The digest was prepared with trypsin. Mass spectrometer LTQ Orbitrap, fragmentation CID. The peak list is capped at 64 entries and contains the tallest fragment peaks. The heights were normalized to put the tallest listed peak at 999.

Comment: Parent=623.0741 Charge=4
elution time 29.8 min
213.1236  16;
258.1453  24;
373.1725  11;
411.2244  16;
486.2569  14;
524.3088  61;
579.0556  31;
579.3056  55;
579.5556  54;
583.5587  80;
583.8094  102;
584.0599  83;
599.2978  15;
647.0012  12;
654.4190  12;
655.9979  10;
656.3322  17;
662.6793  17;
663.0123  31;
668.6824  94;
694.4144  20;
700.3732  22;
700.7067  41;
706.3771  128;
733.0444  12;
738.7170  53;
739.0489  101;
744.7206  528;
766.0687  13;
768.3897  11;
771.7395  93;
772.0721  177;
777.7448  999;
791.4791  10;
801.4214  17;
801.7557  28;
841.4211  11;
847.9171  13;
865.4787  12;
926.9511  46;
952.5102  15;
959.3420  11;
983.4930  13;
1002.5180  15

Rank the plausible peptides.
SAVDLPIHLHTHDTSGNGLLTYK
ID confidence: 0.99

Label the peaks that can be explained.
777.7448: y21³⁺
744.7206: y20³⁺
706.3771: y19³⁺
583.8094: y21⁴⁺ M+1
668.6824: y18³⁺
584.0599: y21⁴⁺ M+2
583.5587: y21⁴⁺
524.3088: y4
926.9511: b18²⁺
801.7557: y22³⁺ M+1
258.1453: b3
694.4144: y6
801.4214: y22³⁺
656.3322: b19³⁺ M+1
411.2244: y3
952.5102: y9
599.2978: b17³⁺
1002.5180: y18²⁺
486.2569: b5
983.4930: b19²⁺
865.4787: y8
841.4211: b16²⁺
373.1725: b4
655.9979: b19³⁺